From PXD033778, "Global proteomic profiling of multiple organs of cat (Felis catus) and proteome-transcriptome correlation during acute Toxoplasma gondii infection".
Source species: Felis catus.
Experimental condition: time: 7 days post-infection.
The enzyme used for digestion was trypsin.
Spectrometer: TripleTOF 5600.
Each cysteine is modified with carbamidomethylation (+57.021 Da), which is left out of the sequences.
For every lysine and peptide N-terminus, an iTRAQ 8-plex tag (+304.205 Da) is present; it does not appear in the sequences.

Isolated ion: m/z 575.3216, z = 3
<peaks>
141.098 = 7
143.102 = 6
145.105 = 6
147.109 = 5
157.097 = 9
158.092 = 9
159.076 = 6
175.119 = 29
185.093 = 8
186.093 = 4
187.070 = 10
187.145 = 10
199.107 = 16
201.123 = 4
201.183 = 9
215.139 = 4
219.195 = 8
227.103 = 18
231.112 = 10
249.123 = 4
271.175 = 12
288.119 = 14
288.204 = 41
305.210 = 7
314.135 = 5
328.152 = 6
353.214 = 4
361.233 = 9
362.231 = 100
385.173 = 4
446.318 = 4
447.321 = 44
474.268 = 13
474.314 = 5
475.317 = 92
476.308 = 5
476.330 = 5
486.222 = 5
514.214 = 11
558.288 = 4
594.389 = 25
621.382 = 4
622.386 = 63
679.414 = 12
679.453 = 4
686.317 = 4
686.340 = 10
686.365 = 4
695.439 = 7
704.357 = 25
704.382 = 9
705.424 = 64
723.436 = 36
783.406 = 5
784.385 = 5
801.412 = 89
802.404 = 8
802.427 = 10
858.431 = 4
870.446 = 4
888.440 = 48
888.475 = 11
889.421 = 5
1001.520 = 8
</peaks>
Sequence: GLFTISPETGEIR - 99%
Precursor error: -1.7 ppm | Explained intensity: 85% | Backbone bonds with an ion: 10 of 12 | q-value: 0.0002 | Residues the ladder does not order: E8-T9, G10-E11
What each peak is:
m/z 157.097: internal SP-28
m/z 158.092: y1-17
m/z 159.076: internal TG
m/z 175.119: y1
m/z 185.093: internal SP
m/z 187.070: internal GE
m/z 187.145: internal TI-28
m/z 199.107: internal PE-28
m/z 201.123: internal IS
m/z 215.139: internal TI
m/z 227.103: internal PE
m/z 231.112: internal FT-18
m/z 249.123: internal FT
m/z 271.175: y2-17
m/z 288.119: internal ETG
m/z 288.204: y2
m/z 305.210: tag ion
m/z 314.135: internal SPE
m/z 328.152: internal PET
m/z 362.231: b1
m/z 385.173: internal PETG
m/z 447.321: a2
m/z 474.268: y4
m/z 475.317: b2
m/z 514.214: internal PETGE
m/z 558.288: y5-17
m/z 594.389: a3
m/z 622.386: b3
m/z 686.340: y6-18
m/z 695.439: a4
m/z 704.357: y6
m/z 705.424: b4-18
m/z 723.436: b4
m/z 783.406: y7-18
m/z 784.385: y7-17
m/z 801.412: y7
m/z 870.446: y8-18
m/z 888.440: y8
m/z 1001.520: y9